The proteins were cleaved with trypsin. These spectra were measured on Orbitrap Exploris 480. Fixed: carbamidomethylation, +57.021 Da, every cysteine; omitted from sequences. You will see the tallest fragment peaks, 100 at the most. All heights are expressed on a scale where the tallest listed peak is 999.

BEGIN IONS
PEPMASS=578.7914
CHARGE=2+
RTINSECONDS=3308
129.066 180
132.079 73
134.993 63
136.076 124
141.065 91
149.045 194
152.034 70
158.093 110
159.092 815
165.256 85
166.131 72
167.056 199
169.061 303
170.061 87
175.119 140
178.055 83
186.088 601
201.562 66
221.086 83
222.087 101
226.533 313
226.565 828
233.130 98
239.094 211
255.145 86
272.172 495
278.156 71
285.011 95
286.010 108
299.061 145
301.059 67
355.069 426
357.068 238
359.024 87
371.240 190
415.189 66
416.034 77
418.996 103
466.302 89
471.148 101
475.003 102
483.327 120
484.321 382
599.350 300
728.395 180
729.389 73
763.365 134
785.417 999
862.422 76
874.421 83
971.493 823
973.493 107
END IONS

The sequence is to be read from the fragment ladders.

The neutral mass calculated from the precursor m/z 578.7914 and charge 2+ is 1155.568 Da.

y series, C-terminal residue first, counted from water plus a proton (19.018):
y1 175.119: +156.101 = R
y2 272.172: +97.053 = P
y3 371.240: +99.068 = V
y4 484.321: +113.081 = L/I
y5 599.350: +115.029 = D
y6 728.395: +129.045 = E
y7 785.417: +57.022 = G
y8 971.493: +186.076 = W
Remaining mass between the last y ion and MH+: 185.08 = a gap that could be A + N, or G + Q

What the steps support is [gap 185.08]WGEDLVPR; they leave the rest open. Read L as L or I.

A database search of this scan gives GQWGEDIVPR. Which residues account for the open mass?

The gap of 185.08 is GQ, calculated 185.080.
The peptide's calculated mass is 1155.567 Da.

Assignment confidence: high
Fragment annotation: 175.119 = y1, 272.172 = y2, 371.240 = y3, 484.321 = y4, 599.350 = y5, 728.395 = y6, 785.417 = y7, 971.493 = y8, 186.088 = b2, 255.145 = y2-NH3, 169.061 = b2-NH3, 158.093 = a2, 159.092 = imm W